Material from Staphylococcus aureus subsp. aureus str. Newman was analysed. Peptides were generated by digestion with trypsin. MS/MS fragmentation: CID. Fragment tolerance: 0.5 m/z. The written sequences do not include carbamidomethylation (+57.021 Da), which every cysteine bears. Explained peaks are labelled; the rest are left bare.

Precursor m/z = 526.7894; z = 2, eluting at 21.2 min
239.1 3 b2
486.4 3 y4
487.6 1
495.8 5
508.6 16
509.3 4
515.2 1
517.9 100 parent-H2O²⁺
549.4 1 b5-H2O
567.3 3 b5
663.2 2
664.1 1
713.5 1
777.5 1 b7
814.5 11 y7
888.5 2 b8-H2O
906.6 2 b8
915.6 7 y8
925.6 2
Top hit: HTTVQPLEK 50% or HTTVQPIEK 50%
Neutral mass: 1051.564 Da